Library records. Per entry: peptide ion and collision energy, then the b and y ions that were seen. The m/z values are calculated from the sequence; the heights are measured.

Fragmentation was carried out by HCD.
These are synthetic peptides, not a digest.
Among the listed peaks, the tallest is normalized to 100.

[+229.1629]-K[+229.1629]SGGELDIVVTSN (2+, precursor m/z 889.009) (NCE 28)
133.0608 3 y1
220.0928 7 y2
321.1405 7 y3
420.2089 5 y4
515.8185 2 b6 2+
519.2773 2 y5
573.3320 37 b7 2+
587.4281 2 b1
629.8740 48 b8 2+
679.4082 100 b9 2+
728.9424 82 b10 2+
779.4662 30 b11 2+
822.9822 6 b12 2+
917.5457 1 b5
1030.6298 1 b6
1145.6566 4 b7
1258.7407 4 b8
1357.8091 6 b9
1456.8776 4 b10

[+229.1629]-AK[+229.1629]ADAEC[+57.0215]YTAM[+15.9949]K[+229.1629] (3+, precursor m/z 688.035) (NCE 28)
262.1592 2 y2 2+
301.2073 2 b1
329.7362 4 b2 2+
348.2016 3 y4 2+
365.2548 3 b3 2+
376.2757 12 y1
422.7683 100 b4 2+
429.7333 2 y5 2+
458.2868 8 b5 2+
509.7486 3 y6 2+
522.8081 27 b6 2+
523.3112 21 y2
594.3483 16 y3
602.8234 37 b7 2+
684.3551 41 b8 2+
695.3959 17 y4
734.8790 29 b9 2+
770.3975 15 b10 2+
843.9152 2 b11 2+
858.4592 5 y5
881.4494 2 y11 2+
1018.4899 3 y6
1044.6090 4 b6
1218.5696 7 y8

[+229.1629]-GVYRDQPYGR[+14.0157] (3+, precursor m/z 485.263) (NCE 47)
189.1346 69 y1
246.1561 27 y2
253.6397 5 y4 2+
287.1917 56 b1
353.2159 8 b4 2+
386.2601 100 b2
409.2194 38 y3
410.7294 36 b5 2+
453.2330 4 y7 2+
474.7587 14 b6 2+
506.2722 65 y4
523.2850 2 b7 2+
534.7647 3 y8 2+
549.3234 30 b3
584.2989 2 y9 2+
634.3307 24 y5
749.3577 11 y6
820.4515 5 b5

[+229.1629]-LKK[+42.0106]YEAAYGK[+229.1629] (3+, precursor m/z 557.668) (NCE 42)
298.6839 2 y3 2+
321.2310 32 b3 2+
376.2757 51 y1
433.2972 100 y2
467.2840 2 b5 2+
471.3492 55 b2
596.3605 57 y3
641.4548 20 b3
667.3976 31 y4
738.4348 21 y5
804.5181 4 b4
867.4774 7 y6
933.5607 3 b5

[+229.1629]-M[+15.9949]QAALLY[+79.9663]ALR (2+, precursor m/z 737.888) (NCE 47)
175.1190 100 y1
288.2030 13 y2
358.1806 1 y5 2+
359.2401 13 y3
377.2056 5 b1
505.2642 5 b2
576.3013 4 b3
602.2698 6 y4
647.3384 9 b4
715.3539 6 y5
760.4225 6 b5
828.4379 5 y6
899.4750 6 y7
970.5121 6 y8

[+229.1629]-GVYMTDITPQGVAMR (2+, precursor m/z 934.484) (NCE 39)
175.1190 43 y1
287.1917 61 b1
306.1594 7 y2
377.1966 9 y3
386.2601 75 b2
476.2650 4 y4
533.2864 11 y5
549.3234 60 b3
661.3450 2 y6
680.3639 28 b4
758.3978 38 y7
781.4116 12 b5
859.4454 17 y8
896.4385 100 b6
972.5295 78 y9
1009.5226 23 b7
1087.5564 15 y10
1110.5703 37 b8
1188.6041 20 y11
1319.6447 18 y12
1335.6816 3 b10
1392.7031 2 b11
1482.7080 18 y13
1491.7715 1 b12
1581.7764 3 y14
1693.8491 4 b14

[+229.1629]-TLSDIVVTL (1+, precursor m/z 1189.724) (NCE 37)
331.2179 15 b1
444.3019 10 b2
531.3340 6 b3
646.3609 100 b4
759.4450 31 b5
858.5134 19 b6
957.5818 4 b7

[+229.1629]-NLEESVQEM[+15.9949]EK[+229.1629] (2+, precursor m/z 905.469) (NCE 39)
344.2131 100 b1
376.2757 63 y1
457.2972 45 b2
505.3183 27 y2
586.3398 73 b3
652.3537 4 y3
715.3824 59 b4
781.3963 4 y4
802.4144 61 b5
901.4828 35 b6
909.4549 4 y5
1008.5233 2 y6
1029.5414 33 b7
1095.5553 2 y7
1158.5840 18 b8

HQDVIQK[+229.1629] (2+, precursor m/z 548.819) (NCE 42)
266.1248 62 b2
376.2757 87 y1
381.1517 44 b3
480.2201 27 b4
504.3343 100 y2
617.4184 74 y3
716.4868 40 y4
831.5137 60 y5
959.5723 28 y6

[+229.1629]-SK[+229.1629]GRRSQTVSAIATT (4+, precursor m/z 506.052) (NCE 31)
120.0655 16 y1
221.1132 11 y2
515.9790 3 b10 3+
539.6581 39 b11 3+
577.3528 72 b12 3+
601.0318 100 b13 3+
634.7144 16 b14 3+
808.9835 6 b11 2+
865.5255 3 b12 2+
901.0441 2 b13 2+

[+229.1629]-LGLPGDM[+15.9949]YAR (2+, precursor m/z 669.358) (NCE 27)
175.1190 26 y1
246.1561 3 y2
343.2543 46 b1
400.2757 17 b2
513.3598 100 b3
556.2548 67 y4
782.4610 88 b6
825.3560 46 y7
929.4964 9 b7
995.4615 26 y9
1092.5597 6 b8
1163.5968 11 b9